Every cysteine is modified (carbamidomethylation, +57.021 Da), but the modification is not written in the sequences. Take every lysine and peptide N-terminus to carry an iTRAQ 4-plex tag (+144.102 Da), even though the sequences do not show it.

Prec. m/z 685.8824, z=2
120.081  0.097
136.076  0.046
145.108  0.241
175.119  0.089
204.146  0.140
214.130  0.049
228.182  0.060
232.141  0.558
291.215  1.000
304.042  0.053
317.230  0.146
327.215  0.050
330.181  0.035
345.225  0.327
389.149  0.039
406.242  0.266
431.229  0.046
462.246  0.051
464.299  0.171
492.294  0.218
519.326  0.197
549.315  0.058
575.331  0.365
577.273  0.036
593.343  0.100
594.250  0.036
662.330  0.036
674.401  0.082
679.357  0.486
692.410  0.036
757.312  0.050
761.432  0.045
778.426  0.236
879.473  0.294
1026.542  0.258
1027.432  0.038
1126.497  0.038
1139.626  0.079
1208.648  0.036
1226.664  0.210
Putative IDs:
* SIFTVCLDK, 99%
Molecular formula: C56[13C]6H103N13[15N]2O17S
Calculated mass: 1369.7519 Da
Error: -1.2 ppm
Matched intensity: 85%
Cleavages seen: 8 of 8
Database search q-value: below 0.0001
Measured neutral mass: 1369.750 Da
Identified fragments: imm(F) 120.081; intact tag 145.108; a1 204.146; b1 232.141; y1 291.215; a2 317.230; b2-18 327.215; b2 345.225; int CLD 389.149; y2 406.242; a3 464.299; b3 492.294; y3 519.326; b4-18 575.331; b4 593.343; y4-17 662.330; b5-18 674.401; y4 679.357; b5 692.410; y5 778.426; y6 879.473; y7 1026.542; y8 1139.626

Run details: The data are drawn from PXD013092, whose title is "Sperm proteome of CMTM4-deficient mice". organism=Mus musculus. The protease here was trypsin. Recorded on Q Exactive.